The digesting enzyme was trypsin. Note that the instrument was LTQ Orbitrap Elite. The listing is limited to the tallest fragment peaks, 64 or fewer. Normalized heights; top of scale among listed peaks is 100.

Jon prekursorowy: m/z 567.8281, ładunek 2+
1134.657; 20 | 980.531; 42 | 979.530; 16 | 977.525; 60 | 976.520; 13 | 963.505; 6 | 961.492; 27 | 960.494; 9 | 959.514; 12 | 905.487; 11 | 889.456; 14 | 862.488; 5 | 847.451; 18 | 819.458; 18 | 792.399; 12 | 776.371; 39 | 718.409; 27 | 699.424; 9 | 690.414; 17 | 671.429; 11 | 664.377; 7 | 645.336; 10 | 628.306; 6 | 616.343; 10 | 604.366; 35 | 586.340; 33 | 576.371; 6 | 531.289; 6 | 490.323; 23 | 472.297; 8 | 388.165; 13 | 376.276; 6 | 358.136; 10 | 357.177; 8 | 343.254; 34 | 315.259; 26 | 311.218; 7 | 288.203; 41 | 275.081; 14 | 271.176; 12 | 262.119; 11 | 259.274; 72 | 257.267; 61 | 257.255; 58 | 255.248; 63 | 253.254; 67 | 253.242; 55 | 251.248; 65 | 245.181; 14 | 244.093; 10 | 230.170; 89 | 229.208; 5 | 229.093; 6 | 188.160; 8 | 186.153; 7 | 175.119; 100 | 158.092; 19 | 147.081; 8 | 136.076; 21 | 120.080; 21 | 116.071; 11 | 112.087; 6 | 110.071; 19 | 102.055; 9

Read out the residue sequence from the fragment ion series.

Given a precursor m/z of 567.8281 and a charge of 2+, the neutral mass equals 1133.642 Da.

y series, read from the C-terminus, starting from water plus a proton (19.018):
y1 175.119: +156.101 = R
y2 288.203: +113.084 = L/I
y4 531.289: +243.086 = a gap consistent with D + Q, or E + N, or G + W
y5 645.336: +114.047 = N
y6 792.399: +147.063 = F
From: last y ion; to: whole peptide (MH+); difference: 342.25 = L/I with the terminal +229.16

With a proton (1.007) as the starting point, the b ladder from the N-terminus reads:
b1 343.254: +342.247 = L/I with the terminal +229.16
b2 490.323: +147.069 = F
b3 604.366: +114.043 = N
b4 718.409: +114.043 = N
b5 847.451: +129.042 = E
Delta (MH+ - H2O - last b): 269.19 = a gap consistent with L/I + R

matched_peptide = (+229.16)-LFNNEIR; calculated_mass = 1133.640 Da. These steps cannot tell L from I.

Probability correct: 0.99
What each peak is: 175.119 (y1); 288.203 (y2); 531.289 (y4); 645.336 (y5); 792.399 (y6); 343.254 (b1); 490.323 (b2); 604.366 (b3); 718.409 (b4); 847.451 (b5); 158.092 (y1-17); 271.176 (y2-17); 628.306 (y5-17); 315.259 (a1); 576.371 (a3); 690.414 (a4); 819.458 (a5); 357.177 (internal-NEI); 358.136 (internal-NNE); 102.055 (imm. E); 112.087 (imm. R-17); 120.080 (imm. F); 230.170 (whole tag)